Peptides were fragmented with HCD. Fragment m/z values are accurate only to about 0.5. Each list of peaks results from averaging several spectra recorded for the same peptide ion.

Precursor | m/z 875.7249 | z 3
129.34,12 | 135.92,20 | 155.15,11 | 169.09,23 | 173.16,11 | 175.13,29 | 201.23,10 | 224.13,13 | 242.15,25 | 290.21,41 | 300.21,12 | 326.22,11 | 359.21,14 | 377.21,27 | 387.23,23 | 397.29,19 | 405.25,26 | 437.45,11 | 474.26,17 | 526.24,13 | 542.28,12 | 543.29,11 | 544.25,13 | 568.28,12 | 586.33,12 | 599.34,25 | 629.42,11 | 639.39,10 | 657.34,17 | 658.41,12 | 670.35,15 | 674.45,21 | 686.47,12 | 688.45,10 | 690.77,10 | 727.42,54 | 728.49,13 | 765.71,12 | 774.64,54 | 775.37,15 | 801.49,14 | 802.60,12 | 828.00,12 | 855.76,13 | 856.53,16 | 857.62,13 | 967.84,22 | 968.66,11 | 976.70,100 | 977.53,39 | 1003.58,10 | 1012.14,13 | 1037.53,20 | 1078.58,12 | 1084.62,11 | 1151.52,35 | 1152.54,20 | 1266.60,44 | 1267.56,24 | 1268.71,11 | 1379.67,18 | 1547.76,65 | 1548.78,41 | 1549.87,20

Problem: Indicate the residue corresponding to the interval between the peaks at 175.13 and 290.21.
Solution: Gap: 115.08 | Match: aspartate (D) | Residue mass: 115.03

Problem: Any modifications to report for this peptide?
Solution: None to report.

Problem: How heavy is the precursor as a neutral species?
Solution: The expression (m/z − 1.00728) × 3 evaluates to 2624.153 Da.

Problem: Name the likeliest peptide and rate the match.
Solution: LSSSNNAPGSYPAIDNYFGAGHDDR (99%)

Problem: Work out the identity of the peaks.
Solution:
173.16,a2
175.13,y1
201.23,b2
290.21,y2
300.21,y5++
387.23,y3-H2O
405.25,y3
542.28,y4
586.33,b6-NH3
599.34,y5
657.34,b7-NH3
670.35,y6
674.45,b7
690.77,y12++
727.42,y7
728.49,y7 M+1
774.64,y14++
976.70,y18++
1012.14,y19++
1037.53,y9
1078.58,b11
1151.52,y10
1152.54,y10 M+1
1266.60,y11
1267.56,y11 M+1
1379.67,y12
1547.76,y14
1548.78,y14 M+1